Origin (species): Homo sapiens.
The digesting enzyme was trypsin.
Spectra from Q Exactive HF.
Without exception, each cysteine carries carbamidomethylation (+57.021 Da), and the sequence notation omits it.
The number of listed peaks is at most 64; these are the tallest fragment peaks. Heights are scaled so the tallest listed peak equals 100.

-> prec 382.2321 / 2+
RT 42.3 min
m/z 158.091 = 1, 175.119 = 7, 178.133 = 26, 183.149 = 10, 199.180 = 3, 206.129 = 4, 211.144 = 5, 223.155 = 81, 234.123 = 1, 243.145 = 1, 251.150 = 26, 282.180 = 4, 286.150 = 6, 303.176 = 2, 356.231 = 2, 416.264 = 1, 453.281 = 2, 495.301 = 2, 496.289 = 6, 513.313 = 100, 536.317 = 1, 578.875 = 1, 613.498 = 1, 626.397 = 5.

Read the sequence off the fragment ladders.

The precursor's neutral mass is 762.450 Da, given m/z 382.2321 and charge 2+.

The y ions, taken from the C-terminus, build up from water plus a proton (19.018):
y1 175.119: +156.101 = R
y? 303.176: +128.057 = possibly Q, or A + G
y? 416.264: +113.088 = L/I
y? 513.313: +97.049 = P
y? 626.397: +113.084 = L/I
From the last y ion up to MH+: 137.06 = H

The steps fix HLPL[128.057]R, where a mass stands for residues that they leave open. L = Leu or Ile.

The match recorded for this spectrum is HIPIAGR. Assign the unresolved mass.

128.057: AG, 128.059 by calculation
The whole peptide comes to 762.450 Da, against 762.450 measured.

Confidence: good
Assignments:
m/z 158.09: y1-NH3+
m/z 175.12: y1+
m/z 183.15: IP-CO internal
m/z 211.14: IP internal
m/z 223.16: a2+
m/z 251.15: b2+
m/z 282.18: PIA internal
m/z 286.15: y3-NH3+
m/z 303.18: y3+
m/z 416.26: y4+
m/z 496.29: y5-NH3+
m/z 513.31: y5+
m/z 626.40: y6+